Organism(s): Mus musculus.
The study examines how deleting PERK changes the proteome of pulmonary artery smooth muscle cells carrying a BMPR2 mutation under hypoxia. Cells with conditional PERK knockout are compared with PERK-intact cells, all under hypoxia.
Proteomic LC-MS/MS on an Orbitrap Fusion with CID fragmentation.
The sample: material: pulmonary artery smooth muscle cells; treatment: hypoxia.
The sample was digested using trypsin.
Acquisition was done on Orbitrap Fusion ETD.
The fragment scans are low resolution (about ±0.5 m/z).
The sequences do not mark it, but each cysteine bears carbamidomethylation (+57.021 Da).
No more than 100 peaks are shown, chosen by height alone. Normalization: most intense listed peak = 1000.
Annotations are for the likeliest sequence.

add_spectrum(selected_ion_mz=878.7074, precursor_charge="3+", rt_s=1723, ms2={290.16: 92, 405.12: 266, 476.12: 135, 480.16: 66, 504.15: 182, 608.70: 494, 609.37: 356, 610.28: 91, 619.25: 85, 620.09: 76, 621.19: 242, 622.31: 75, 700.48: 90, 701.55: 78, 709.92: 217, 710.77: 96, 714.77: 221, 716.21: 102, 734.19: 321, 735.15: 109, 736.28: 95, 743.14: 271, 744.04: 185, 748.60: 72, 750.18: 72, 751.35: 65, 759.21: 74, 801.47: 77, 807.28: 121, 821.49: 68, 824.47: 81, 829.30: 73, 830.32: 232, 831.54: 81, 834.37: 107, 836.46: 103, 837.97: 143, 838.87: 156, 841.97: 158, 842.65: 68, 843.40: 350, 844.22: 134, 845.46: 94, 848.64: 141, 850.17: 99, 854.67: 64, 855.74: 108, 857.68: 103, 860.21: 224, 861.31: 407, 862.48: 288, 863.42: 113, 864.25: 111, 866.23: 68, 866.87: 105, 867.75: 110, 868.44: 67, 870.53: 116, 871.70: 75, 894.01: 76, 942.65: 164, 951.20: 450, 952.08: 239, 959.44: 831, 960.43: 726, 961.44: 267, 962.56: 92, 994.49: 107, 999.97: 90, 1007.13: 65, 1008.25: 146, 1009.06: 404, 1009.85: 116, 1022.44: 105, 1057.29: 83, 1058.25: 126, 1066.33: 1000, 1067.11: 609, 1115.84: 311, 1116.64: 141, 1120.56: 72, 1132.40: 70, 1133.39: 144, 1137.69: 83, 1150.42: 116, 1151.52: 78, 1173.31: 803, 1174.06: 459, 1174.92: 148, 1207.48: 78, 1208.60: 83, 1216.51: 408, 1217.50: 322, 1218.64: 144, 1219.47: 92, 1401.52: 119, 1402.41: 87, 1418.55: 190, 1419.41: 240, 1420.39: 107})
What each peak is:
621.19	y5
959.44	y8
480.16	y8^2+
1216.51	y10
608.70	y10^2+
714.77	y12^2+
743.14	y13^2+
807.28	y14^2+
1066.33	y18^2+
1115.84	y19^2+
1173.31	y20^2+
290.16	b2
405.12	b3
504.15	b4
619.25	b5
894.01	b7
1022.44	b8
1150.42	b9
1207.48	b10
1418.55	b12
709.92	b12^2+
1132.40	b9-H2O
1133.39	b9-NH3
829.30	b14-H2O^2+
866.23	a7
716.21	b6-H2O or y6-H2O
734.19	b6 or y6
951.20	y16^2+ or b16^2+
622.31	y5 M+1
1151.52	b9 M+1
1217.50	y10 M+1
Best match: CEDVDDCKQGPNPCPQLCVNTK [0.99]
Elemental formula: C104H168N32O40S4; Error: +1.0 ppm; Share of listed intensity explained: 43%; Bonds covered: 11 of 21; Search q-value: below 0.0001; Neutral mass: 2633.100 Da